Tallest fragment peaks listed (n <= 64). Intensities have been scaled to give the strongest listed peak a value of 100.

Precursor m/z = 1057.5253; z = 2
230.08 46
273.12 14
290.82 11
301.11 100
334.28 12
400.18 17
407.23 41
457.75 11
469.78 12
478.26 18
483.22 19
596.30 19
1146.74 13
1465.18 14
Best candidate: (+43.01)-ADAVTLDGGFIYEAGLAPYK
Certainty: uncertain
Observed mass: 2113.036 Da
Fragment ions: 407.23 -> y3; 478.26 -> y4; 230.08 -> b2; 301.11 -> b3; 400.18 -> b4; 483.22 -> b5-H2O; 596.30 -> b6-H2O; 273.12 -> a3

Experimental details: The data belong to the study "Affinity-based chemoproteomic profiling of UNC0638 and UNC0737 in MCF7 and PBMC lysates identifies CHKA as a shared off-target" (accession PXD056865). Sample origin: Homo sapiens. Conditions of this sample: strain: peripheral blood mononuclear cells; material: whole cell lysate; extract: affinity pull-down on immobilised UNC0965 (biotinylated UNC0638). Digest: trypsin. Data were collected on Q Exactive. Fragments with a clear isotope pattern were recalculated as singly charged ions.